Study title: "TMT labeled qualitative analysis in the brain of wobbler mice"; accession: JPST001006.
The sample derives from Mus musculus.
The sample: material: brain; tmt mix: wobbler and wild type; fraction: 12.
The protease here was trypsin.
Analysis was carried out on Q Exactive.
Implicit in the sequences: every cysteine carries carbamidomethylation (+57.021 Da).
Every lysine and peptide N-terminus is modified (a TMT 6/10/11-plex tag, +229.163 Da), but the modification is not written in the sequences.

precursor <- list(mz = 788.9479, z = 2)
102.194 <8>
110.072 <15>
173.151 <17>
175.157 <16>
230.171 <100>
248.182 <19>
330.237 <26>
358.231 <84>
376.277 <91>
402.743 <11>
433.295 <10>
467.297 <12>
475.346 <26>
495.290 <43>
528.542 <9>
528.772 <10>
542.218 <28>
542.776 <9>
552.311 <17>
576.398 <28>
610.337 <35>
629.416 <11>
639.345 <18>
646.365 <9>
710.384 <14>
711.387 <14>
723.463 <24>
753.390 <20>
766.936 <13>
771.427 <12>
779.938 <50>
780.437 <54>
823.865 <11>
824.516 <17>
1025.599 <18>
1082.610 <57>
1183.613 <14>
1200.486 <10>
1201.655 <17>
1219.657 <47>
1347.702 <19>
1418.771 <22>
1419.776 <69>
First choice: QHGSNTFTVK
Chance of being right: 0.99
PTMs: only the fixed ones
Calculated mass: 1575.8775 Da
Organism: Mus musculus
Assigned peaks: {"376.277": "y1", "475.346": "y2", "576.398": "y3", "723.463": "y4", "824.516": "y5", "1025.599": "y7", "1082.610": "y8", "610.337": "y9++", "358.231": "b1", "495.290": "b2", "552.311": "b3", "639.345": "b4", "753.390": "b5", "1201.655": "y9-H2O", "542.776": "b8-H2O++", "1183.613": "b9-H2O", "330.237": "a1", "467.297": "a2", "779.938": "parent-H2O++", "780.437": "parent-NH3++", "110.072": "imm H", "230.171": "whole tag"}